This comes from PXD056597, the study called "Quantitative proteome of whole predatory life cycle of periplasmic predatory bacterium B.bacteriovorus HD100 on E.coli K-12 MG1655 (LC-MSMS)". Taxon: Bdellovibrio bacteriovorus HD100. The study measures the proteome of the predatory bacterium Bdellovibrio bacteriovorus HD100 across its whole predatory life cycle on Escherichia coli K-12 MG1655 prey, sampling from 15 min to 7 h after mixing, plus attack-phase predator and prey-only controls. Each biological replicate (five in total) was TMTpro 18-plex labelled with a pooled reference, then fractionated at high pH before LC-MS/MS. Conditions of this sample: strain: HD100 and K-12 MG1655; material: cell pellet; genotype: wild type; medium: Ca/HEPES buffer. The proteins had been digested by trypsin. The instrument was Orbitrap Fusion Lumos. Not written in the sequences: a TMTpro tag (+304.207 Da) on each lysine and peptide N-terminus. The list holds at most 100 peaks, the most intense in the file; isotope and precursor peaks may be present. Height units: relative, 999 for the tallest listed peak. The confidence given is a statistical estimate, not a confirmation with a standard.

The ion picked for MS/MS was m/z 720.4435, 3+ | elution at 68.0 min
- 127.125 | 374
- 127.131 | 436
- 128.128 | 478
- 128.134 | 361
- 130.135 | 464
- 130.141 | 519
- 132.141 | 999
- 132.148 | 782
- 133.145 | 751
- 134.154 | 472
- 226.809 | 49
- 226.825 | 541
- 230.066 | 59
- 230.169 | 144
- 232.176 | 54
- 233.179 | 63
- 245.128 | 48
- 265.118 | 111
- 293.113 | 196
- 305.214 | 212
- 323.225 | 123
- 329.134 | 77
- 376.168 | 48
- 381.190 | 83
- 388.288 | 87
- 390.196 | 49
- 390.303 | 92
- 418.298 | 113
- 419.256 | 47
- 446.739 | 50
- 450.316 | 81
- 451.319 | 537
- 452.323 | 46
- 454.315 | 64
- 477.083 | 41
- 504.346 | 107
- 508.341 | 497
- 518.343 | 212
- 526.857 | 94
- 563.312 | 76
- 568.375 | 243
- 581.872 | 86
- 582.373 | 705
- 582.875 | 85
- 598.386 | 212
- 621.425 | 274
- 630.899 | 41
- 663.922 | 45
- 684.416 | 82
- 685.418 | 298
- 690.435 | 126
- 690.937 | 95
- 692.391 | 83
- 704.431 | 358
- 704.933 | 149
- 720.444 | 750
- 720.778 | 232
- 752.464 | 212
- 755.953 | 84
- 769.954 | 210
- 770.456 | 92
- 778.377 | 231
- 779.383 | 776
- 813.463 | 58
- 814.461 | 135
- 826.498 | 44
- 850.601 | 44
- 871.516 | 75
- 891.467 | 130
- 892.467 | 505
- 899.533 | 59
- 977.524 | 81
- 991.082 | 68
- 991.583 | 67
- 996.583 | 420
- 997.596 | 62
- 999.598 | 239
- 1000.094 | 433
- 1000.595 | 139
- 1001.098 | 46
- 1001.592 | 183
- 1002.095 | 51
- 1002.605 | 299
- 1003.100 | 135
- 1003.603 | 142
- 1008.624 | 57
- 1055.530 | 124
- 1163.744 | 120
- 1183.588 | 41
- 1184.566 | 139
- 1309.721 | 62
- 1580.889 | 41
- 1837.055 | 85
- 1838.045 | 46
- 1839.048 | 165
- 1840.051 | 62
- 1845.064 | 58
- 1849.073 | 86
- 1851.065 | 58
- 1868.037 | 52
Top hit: IKGQQPFMIGK, high
Mods: only the fixed ones
Monoisotopic mass: 2158.3118 Da
Mass error: -1.4 ppm
Matched intensity: 58%
Backbone bonds with an ion: 10 of 10
Protein: Flagellar L-ring protein (flgH, Q6MQD8)
Taxon: Bdellovibrio bacteriovorus
Order not fixed by the main ion series: none
Annotation: 451.319 -> y1+, 508.341 -> y2+, 621.425 -> y3+, 752.464 -> y4+, 899.533 -> y5+, 996.583 -> y6+, 1309.721 -> y9+, 871.516 -> y10++, 418.298 -> b1+, 850.601 -> b2+, 454.315 -> b3++, 518.343 -> b4++, 1163.744 -> b5+, 582.373 -> b5++, 630.899 -> b6++, 704.431 -> b7++, 769.954 -> b8++, 826.498 -> b9++, 390.303 -> a1+, 720.444 -> p+++, 376.168 -> int. PFM, 305.214 -> cleaved tag, 127.125 -> reporter, 127.131 -> reporter, 128.128 -> reporter, 128.134 -> reporter, 130.135 -> reporter, 130.141 -> reporter, 132.141 -> reporter, 132.148 -> reporter, 133.145 -> reporter, 134.154 -> reporter, 452.323 -> y1+ iso1, 582.875 -> b5++ iso1, 704.933 -> b7++ iso1, 720.778 -> p+++ iso1, 770.456 -> b8++ iso1
Likely co-fragmented peptide: NGSTDIYEYESFK, 3+, precursor 721.04. Ions: 563.312 -> b3+, 598.386 -> y2+, 685.418 -> y3+, 779.383 -> b5+, 814.461 -> y4+, 892.467 -> b6+, 977.524 -> y5+, 1055.530 -> b7+, 1184.566 -> b8+